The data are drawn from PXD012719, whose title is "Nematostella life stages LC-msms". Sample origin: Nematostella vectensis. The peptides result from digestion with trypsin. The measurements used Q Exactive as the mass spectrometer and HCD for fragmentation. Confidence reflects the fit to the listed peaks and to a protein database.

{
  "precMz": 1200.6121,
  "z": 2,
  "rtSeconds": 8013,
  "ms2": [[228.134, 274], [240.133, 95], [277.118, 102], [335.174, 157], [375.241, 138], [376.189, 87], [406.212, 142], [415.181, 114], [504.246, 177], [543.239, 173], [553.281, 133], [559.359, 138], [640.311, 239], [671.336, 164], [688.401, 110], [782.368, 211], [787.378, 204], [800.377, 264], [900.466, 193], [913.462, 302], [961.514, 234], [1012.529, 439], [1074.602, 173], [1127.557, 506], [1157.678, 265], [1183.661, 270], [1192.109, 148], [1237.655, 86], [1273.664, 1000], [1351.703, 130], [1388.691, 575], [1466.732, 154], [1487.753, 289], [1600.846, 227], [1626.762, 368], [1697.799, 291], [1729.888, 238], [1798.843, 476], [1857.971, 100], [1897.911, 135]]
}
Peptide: VGEEQKELVDPYLLFSFAGMK, very strong, 99%
Modified residues: none | Formula: C111H170N24O33S | Explained intensity: 60% | Cleavages seen: 13 of 20
Peak identities: 335.17 y(3), 406.21 y(4), 415.18 b(4), 543.24 b(5), 553.28 y(5), 640.31 y(6), 671.34 b(6), 782.37 b(7)-18, 787.38 y(7), 800.38 b(7), 900.47 y(8), 913.46 b(8), 1012.53 b(9), 1127.56 b(10), 1273.66 y(11), 1388.69 y(12), 1487.75 y(13), 1600.85 y(14), 1729.89 y(15), 1857.97 y(16)